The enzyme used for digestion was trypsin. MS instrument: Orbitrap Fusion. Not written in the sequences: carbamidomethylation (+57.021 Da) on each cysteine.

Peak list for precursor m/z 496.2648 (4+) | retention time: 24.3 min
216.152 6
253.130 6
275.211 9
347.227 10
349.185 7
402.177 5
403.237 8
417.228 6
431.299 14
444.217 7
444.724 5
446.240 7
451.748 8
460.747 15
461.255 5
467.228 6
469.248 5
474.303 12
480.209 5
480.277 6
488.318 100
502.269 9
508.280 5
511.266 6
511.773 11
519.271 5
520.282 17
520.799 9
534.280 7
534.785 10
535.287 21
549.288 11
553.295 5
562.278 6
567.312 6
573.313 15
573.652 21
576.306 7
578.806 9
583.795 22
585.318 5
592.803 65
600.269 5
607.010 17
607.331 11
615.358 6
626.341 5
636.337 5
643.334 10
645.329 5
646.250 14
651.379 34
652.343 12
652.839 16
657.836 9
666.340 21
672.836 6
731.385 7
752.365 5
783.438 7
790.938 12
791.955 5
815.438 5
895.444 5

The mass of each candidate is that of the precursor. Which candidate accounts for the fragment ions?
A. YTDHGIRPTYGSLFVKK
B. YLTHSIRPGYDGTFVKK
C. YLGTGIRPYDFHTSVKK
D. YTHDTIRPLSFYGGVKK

Option D, YTHDTIRPLSFYGGVKK. Tally of matched b and y ions: 3 for A, 2 for B, 2 for C and 13 for D.

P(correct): 0.99
Peak identities: y5 (488.318), b10(2+) (592.803), y6 (651.379), b10-H2O(2+) (583.795), y15(3+)+i (573.652), b11(2+) (666.340), y16(3+) (607.010), y15(3+) (573.313), y4 (431.299), y14(2+) (790.938), b9(2+) (549.288), b11-NH3(2+) (657.836), y2 (275.211), b7(2+) (444.217), y4(2+) (216.152), b3 (402.177)